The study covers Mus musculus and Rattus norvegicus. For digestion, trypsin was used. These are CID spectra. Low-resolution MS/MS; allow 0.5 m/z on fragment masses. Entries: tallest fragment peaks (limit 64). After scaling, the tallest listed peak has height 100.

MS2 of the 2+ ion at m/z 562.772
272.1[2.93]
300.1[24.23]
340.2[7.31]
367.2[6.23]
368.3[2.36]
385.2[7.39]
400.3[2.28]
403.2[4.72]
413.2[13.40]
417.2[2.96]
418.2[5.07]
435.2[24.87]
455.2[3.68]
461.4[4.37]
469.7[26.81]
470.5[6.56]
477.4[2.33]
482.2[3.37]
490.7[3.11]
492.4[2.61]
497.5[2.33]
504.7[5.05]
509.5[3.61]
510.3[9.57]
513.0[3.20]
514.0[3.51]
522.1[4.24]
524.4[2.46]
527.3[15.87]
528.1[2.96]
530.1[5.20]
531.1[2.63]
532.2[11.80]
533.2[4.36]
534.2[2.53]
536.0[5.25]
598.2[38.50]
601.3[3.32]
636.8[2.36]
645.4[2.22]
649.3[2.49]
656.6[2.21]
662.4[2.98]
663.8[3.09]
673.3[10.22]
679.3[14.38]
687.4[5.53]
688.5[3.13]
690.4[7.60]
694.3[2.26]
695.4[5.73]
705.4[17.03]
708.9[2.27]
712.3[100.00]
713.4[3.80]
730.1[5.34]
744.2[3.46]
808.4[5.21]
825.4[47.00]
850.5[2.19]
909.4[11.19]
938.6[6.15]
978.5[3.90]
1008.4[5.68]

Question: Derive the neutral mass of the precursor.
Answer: The expression (m/z − 1.00728) × 2 evaluates to 1123.529 Da.

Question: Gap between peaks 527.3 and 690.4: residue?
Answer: The separation is 163.1, consistent with tyrosine (Y) at residue mass 163.1.

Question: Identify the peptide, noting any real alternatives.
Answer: ADILNYC(+57.02)QK (99%)

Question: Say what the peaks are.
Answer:
a3 272.1
b3 300.1
a4 385.2
b4 413.2
y3-17 418.2
y3 435.2
y7^2 469.7
b5-17 510.3
b5 527.3
b5 13C 528.1
y4 598.2
b6-17 673.3
b6 690.4
y5-17 695.4
y5 712.3
y5 13C 713.4
y6-17 808.4
y6 825.4
b7 850.5
y7 938.6
b8 978.5

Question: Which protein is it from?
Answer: Protein cornichon homolog 2 (Cnih2, O35089, Mus musculus), residues 125 to 133; the same sequence is also encoded elsewhere (other genes: 1).

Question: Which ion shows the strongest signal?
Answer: The ion y5 gives the peak at m/z 712.3; it corresponds to the last 5 residues (NYCQK), charge 1+.